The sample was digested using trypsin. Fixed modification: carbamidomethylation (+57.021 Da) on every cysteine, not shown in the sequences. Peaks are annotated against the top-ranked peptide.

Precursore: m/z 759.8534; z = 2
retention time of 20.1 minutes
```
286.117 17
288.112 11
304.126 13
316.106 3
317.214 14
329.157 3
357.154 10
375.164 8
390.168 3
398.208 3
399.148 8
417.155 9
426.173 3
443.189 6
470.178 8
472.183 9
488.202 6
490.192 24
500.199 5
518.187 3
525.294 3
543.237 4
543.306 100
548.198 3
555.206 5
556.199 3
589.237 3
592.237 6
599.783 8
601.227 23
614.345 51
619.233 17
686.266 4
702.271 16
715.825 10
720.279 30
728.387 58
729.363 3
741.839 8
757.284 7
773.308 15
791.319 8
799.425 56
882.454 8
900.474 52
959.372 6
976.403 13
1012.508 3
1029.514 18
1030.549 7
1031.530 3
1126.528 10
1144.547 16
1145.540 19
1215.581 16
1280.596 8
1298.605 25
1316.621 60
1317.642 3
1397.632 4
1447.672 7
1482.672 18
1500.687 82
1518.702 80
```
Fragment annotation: y3 +GIK at 317.21, y5 +PE at 543.31, y6 +A at 614.35, y7 +N at 728.39, y8 +A at 799.43, y9 +T at 900.47, y10 +E at 1029.51, y11 +D at 1144.55, y12 +A at 1215.58, y13 +T at 1316.62, y14 +M at 1447.67, b3 +AMT at 304.13, b4 +A at 375.16, b5 +D at 490.19, b6 +E at 619.23, b7 +T at 720.28, b8 +A at 791.32, b10 +NA at 976.40, y5-H2O at 525.29, y9-H2O at 882.45, y11-H2O at 1126.53, y12-NH3^2+ at 599.78, y13-H2O at 1298.61, y14-NH3^2+ at 715.83, b3-H2O at 286.12, b4-H2O at 357.15, b5-H2O at 472.18, b6-H2O at 601.23, b7-H2O at 702.27, b8-H2O at 773.31, b10-NH3 at 959.37, precursor at 1518.70, internal TADE at 417.16, y11 isotope at 1145.54
Proposed sequence: AMTADETANAPEGIK (very high, 99%)
Modifications: none
Elemental formula: C62H103N17O25S
Theoretical neutral mass: 1517.7032 Da
Precursor error: -7.2 ppm
Matched intensity: 78%
Bond coverage: 11 of 14
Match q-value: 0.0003
Precursor neutral mass: 1517.692 Da
Peptide ends: one end was not made by the enzyme
Order not shown by the fragments: P11-E12, G13-K15